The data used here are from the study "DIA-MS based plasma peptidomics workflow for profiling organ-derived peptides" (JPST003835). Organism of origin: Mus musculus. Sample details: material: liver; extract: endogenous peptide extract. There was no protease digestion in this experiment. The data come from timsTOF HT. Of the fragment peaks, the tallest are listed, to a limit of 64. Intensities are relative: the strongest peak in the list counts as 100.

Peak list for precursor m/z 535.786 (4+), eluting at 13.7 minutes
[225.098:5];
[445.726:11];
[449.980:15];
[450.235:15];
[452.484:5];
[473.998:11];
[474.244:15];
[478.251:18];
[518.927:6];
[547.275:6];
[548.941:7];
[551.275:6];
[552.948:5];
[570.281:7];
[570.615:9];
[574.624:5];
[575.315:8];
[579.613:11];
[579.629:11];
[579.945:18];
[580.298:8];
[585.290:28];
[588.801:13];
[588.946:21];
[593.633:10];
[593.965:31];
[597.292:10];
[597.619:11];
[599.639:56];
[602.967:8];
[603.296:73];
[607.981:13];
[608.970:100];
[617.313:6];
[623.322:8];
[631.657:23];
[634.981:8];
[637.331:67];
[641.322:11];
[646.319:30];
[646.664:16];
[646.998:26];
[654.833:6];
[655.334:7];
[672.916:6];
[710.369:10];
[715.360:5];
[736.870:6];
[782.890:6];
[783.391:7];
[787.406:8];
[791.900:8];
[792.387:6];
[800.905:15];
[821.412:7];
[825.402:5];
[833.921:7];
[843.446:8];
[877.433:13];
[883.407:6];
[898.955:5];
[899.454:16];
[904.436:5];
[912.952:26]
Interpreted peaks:
478.251: y13+++
225.098: b2+ +SH
588.801: b10++
646.319: b11++ +D
710.369: b12++ +K
791.900: b13++ +Y
547.275: b14+++ +G
877.433: b15++ +N
585.290: b15+++
912.952: b16++ +A
608.970: b16+++
646.664: b17+++ +I
474.244: y9-NH3++
580.298: b10-NH3++
782.890: b13-H2O++
783.391: b13-NH3++
904.436: b16-NH3++
646.998: b17+++ 13C
Peptide: SHQKRAPSFHDKYGNAILA, probability 0.99
Formula: C95H146N30O27
Matched intensity: 36%
Cleavages seen: 10 of 18
Species: Mus musculus
Residues the ladder does not order: S1-H2, Q3-A6, P7-H10, L18-A19